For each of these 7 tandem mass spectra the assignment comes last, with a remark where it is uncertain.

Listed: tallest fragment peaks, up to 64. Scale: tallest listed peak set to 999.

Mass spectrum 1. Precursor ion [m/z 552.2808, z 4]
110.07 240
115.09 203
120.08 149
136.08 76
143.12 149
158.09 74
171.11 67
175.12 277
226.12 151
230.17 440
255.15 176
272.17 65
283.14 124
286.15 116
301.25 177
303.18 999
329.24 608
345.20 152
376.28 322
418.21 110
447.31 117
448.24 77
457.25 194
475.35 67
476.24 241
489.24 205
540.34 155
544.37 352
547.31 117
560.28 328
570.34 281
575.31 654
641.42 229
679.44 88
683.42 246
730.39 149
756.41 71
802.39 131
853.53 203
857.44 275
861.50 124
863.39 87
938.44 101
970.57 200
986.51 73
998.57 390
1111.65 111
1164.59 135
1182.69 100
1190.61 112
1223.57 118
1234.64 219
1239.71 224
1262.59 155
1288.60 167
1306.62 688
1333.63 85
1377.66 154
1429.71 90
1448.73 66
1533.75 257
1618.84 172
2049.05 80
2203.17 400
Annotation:
m/z 175.12: y1 +R
m/z 303.18: y2 +Q
m/z 418.21: y3 +D
m/z 489.24: y4 +A
m/z 560.28: y5 +A
m/z 730.39: y7 +GL
m/z 1223.57: y12
m/z 329.24: b1 +(tmt)-V
m/z 540.34: b3 +PN
m/z 756.41: b5 +TD
m/z 1306.62: b10
m/z 1377.66: b11 +A
m/z 1533.75: b13 +VG
m/z 158.09: y1-NH3
m/z 286.15: y2-NH3
m/z 1288.60: b10-H2O
m/z 301.25: a1
m/z 230.17: intact tag
Proposed sequence: (tmt)-VPNTDNLGLDAVGLAADQR and a calcium ion in place of two protons (+37.947 Da), position not fixed by the fragments
Posterior probability: 90%

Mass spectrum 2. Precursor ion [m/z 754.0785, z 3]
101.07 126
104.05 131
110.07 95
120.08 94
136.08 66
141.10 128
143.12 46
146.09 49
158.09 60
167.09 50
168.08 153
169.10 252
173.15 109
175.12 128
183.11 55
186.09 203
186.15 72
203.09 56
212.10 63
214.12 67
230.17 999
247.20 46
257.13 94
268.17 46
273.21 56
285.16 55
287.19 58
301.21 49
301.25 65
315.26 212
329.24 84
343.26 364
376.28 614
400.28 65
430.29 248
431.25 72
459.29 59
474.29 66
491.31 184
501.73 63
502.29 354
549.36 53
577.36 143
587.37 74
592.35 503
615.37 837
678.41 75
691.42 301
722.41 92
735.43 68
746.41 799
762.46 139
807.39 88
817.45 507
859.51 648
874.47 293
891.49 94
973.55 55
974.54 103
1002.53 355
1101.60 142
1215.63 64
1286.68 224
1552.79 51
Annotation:
m/z 376.28: y1 +K(tmt)
m/z 491.31: y2 +D
m/z 592.35: y3 +T
m/z 691.42: y4 +V
m/z 762.46: y5 +A
m/z 859.51: y6 +P
m/z 973.55: y7 +N
m/z 431.25: b2 +(tmt)-SN
m/z 502.29: b3 +A
m/z 615.37: b4 +I
m/z 746.41: b5 +M
m/z 817.45: b6 +A
m/z 874.47: b7 +G
m/z 1002.53: b8 +Q
m/z 1101.60: b9 +V
m/z 1215.63: b10 +N
m/z 1286.68: b11 +A
m/z 474.29: a3
m/z 587.37: a4
m/z 974.54: a8
m/z 141.10: int(PA-CO)
m/z 158.09: int(NA-CO)
m/z 169.10: int(PA)
m/z 186.09: int(NA)
m/z 203.09: int(MA)
m/z 212.10: int(NP)
m/z 214.12: int(VN)
m/z 257.13: int(AGQ)
m/z 268.17: int(PAV)
m/z 285.16: int(GQV)
m/z 101.07: imm(Q)
m/z 104.05: imm(M)
m/z 230.17: intact tag
Proposed sequence: (tmt)-SNAIMAGQVNANPAVTDK(tmt) picked at isotope +1
Posterior probability: 99%

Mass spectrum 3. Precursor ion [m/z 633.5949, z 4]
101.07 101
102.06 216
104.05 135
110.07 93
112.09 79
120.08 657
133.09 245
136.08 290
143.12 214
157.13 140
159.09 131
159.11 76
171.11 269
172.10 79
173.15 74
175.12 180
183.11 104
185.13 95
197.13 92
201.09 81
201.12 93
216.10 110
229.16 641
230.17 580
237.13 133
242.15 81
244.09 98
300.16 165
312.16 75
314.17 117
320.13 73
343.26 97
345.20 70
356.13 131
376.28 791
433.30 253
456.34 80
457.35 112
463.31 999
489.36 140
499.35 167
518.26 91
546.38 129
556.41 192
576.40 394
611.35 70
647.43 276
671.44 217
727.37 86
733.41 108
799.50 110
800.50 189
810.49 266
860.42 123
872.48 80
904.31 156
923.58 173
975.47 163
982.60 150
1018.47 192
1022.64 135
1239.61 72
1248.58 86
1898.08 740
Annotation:
m/z 376.28: y1 +K(tmt)
m/z 463.31: y2 +S
m/z 576.40: y3 +L
m/z 647.43: y4 +A
m/z 171.11: b2 +VA
m/z 300.16: b3 +E
m/z 727.37: b8
m/z 143.12: a2
m/z 242.15: int(LAG)
m/z 244.09: int(AGD)
m/z 314.17: int(AEL)
m/z 102.06: imm(E)
m/z 230.17: intact tag
Proposed sequence: VAELAGDAVTNIIC(cam)SEAGLALSK(tmt)
Posterior probability: 90%

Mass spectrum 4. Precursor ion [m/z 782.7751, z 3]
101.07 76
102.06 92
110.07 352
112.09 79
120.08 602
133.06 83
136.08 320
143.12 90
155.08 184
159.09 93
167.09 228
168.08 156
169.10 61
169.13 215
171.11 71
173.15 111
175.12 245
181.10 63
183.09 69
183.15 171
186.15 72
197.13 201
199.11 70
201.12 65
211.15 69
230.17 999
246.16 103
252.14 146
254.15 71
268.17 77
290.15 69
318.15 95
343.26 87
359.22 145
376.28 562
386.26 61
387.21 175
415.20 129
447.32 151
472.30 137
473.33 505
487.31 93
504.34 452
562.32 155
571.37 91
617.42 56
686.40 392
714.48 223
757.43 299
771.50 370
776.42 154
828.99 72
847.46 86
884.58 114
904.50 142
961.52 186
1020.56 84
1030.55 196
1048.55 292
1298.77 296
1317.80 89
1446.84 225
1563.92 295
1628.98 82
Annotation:
m/z 376.28: y1 +K(tmt)
m/z 447.32: y2 +A
m/z 504.34: y3 +G
m/z 617.42: y4 +I
m/z 714.48: y5 +P
m/z 771.50: y6 +G
m/z 884.58: y7 +L
m/z 1298.77: y11
m/z 359.22: b1 +(tmt)-E
m/z 472.30: b2 +I
m/z 571.37: b3 +V
m/z 686.40: b4 +D
m/z 757.43: b5 +A
m/z 904.50: b6 +F
m/z 961.52: b7 +G
m/z 1048.55: b8 +S
m/z 487.31: y3-NH3
m/z 1030.55: b8-H2O
m/z 1020.56: a8
m/z 143.12: int(LG-CO)
m/z 155.08: int(PG)
m/z 171.11: int(LG)
m/z 183.15: int(PI-CO)
m/z 211.15: int(PI)
m/z 252.14: int(PPG)
m/z 268.17: int(LGP)
m/z 318.15: int(PGY)
m/z 415.20: int(PPGY)
m/z 102.06: imm(E)
m/z 120.08: imm(F)
m/z 136.08: imm(Y)
m/z 230.17: intact tag
Proposed sequence: (tmt)-EIVDAFGSPPGYLGPIGAK(tmt)
Posterior probability: 99%

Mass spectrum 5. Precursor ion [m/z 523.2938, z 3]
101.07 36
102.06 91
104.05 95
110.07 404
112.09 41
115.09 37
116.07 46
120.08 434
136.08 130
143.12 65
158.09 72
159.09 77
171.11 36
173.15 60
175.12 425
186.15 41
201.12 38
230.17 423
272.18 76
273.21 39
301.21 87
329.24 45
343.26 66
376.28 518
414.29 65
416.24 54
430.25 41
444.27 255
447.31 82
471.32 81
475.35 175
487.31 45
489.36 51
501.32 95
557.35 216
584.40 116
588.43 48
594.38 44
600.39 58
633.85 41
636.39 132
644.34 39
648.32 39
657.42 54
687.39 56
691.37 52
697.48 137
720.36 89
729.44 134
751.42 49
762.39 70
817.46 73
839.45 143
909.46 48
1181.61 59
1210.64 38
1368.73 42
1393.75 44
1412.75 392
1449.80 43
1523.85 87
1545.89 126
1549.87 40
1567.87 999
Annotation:
m/z 175.12: y1 +R
m/z 817.46: y7
m/z 301.21: b1 +(tmt)-A
m/z 414.29: b2 +I
m/z 501.32: b3 +S
m/z 600.39: b4 +V
m/z 751.42: b5 +E(na)
m/z 1181.61: b9
m/z 1393.75: b11 +LV
m/z 158.09: y1-NH3
m/z 273.21: a1
m/z 1567.87: p
m/z 104.05: imm(M)
m/z 112.09: imm(R-NH3)
m/z 230.17: intact tag
Proposed sequence: (tmt)-AISVEMPTTLVR with a sodium ion in place of a proton (+21.982 Da); the site is not settled
Posterior probability: 40%

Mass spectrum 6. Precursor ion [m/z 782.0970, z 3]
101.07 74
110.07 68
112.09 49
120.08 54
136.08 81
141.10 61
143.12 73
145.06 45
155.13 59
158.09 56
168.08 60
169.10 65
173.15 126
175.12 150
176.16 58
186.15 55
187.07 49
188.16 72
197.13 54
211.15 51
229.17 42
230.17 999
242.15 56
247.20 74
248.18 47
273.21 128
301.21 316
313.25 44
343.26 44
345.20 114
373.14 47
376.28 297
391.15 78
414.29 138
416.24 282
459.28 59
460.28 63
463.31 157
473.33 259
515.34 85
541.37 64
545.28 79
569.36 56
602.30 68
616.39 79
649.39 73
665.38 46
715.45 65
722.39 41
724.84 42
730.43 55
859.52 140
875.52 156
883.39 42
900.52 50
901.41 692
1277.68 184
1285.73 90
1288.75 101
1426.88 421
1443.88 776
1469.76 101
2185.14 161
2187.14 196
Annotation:
m/z 376.28: y1 +K(tmt)
m/z 463.31: y2 +S
m/z 665.38: y3 +W(ox)
m/z 875.52: y5 +PL
m/z 1443.88: y8 +PNK(tmt)
m/z 301.21: b1 +(tmt)-A
m/z 416.24: b2 +D
m/z 545.28: b3 +E
m/z 602.30: b4 +G
m/z 901.41: b7 +PSD
m/z 1469.76: b10 +PNK(tmt)
m/z 883.39: b7-H2O
m/z 273.21: a1
m/z 569.36: int(PNK(tmt))
m/z 230.17: intact tag
Proposed sequence: (tmt)-ADEGPSDPNK(tmt)PLW(ox)SK(tmt)
Posterior probability: 40%
Not ruled out: (tmt)-ADEGPSDPNK(tmt)P(ox)LWSK(tmt), 30%; (tmt)-ADEGPSDP(ox)NK(tmt)PLWSK(tmt), 5%
These differ only in where the modification sits.

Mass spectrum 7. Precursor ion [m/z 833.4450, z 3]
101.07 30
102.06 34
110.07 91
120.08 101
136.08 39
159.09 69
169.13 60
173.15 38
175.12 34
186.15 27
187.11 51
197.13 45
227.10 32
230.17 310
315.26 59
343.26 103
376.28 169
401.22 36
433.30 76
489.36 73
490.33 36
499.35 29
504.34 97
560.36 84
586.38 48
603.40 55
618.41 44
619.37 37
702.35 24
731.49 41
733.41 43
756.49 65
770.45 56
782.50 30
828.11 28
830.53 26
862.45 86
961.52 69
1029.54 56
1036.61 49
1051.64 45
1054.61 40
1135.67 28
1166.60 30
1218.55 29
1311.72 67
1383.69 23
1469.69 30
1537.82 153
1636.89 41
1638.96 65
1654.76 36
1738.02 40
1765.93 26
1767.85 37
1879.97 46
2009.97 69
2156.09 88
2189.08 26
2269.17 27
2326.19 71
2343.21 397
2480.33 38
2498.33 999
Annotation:
m/z 376.28: y1 +K(tmt)
m/z 489.36: y2 +I
m/z 618.41: y3 +E
m/z 731.49: y4 +L
m/z 1311.72: y9
m/z 1537.82: y11 +PE
m/z 1636.89: y12 +V
m/z 1765.93: y13 +E
m/z 1879.97: y14 +N
m/z 2156.09: y16 +FE
m/z 343.26: b1 +(tmt)-L
m/z 490.33: b2 +F
m/z 619.37: b3 +E
m/z 733.41: b4 +N
m/z 862.45: b5 +E
m/z 961.52: b6 +V
m/z 1469.69: b10
m/z 1654.76: b12 +QG
m/z 1767.85: b13 +L
m/z 2009.97: b15 +LE
m/z 315.26: a1
m/z 2498.33: p
m/z 101.07: imm(Q)
m/z 102.06: imm(E)
m/z 120.08: imm(F)
m/z 230.17: intact tag
Proposed sequence: (tmt)-LFENEVPEMEQGLLEIK(tmt) and a sodium ion in place of a proton (+21.982 Da), position not fixed by the fragments
Posterior probability: 90%

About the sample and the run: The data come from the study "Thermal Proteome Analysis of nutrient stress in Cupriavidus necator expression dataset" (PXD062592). The sample analysed here came from Cupriavidus necator H16. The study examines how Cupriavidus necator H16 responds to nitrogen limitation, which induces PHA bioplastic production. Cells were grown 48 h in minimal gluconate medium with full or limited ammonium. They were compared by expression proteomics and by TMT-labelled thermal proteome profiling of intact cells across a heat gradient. Digestion enzyme: trypsin. Measurements were performed with Q Exactive as the instrument. Note that fragments of known charge are reported as if singly charged.